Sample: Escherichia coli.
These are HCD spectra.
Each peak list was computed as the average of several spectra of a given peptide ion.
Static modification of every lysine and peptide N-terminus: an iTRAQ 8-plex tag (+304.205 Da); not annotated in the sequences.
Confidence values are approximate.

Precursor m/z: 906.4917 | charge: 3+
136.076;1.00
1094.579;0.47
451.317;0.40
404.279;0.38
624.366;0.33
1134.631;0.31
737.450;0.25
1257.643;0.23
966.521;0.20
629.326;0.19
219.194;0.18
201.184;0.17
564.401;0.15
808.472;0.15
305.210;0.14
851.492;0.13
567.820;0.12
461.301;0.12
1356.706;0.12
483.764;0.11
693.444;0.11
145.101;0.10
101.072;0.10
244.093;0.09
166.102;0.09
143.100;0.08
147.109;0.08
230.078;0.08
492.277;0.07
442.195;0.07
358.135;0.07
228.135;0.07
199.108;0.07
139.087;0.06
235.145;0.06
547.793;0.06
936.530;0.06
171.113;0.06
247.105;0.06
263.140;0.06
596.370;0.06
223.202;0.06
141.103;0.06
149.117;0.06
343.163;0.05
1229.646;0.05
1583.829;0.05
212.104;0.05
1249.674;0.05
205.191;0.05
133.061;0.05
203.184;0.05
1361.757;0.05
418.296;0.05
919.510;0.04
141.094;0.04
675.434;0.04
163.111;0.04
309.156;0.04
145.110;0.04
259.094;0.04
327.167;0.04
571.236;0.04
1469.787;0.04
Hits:
1. VGYINDQYVLNPTQDELK | high, 99%
Calculated mass: 2716.4533 Da
From protein: Polyribonucleotide nucleotidyltransferase (pnp, P05055)
Position in protein: 154-171
Organism: Escherichia coli
Identified fragments:
101.072: imm(Q)
136.076: imm(Y)
171.113: PT-CO internal
199.108: PT internal
212.104: NP internal
228.135: IN internal
230.078: ND internal
235.145: YV-CO internal
244.093: DQ internal
263.140: YV internal
305.210: whole tag
309.156: PTQ-H2O internal
327.167: PTQ internal
343.163: IND internal
358.135: NDQ internal
404.279: b(1)
442.195: PTQD internal
451.317: y(1)
461.301: b(2)
564.401: y(2)
567.820: y(7)²⁺
571.236: PTQDE internal
596.370: a(3)
624.366: b(3)
675.434: y(3)-H2O
693.444: y(3)
737.450: b(4)
808.472: y(4)
851.492: b(5)
919.510: y(5)-NH3
936.530: y(5)
966.521: b(6)
1094.579: b(7)
1134.631: y(7)
1229.646: a(8)
1257.643: b(8)
1356.706: b(9)
1361.757: y(9)
1469.787: b(10)
1583.829: b(11)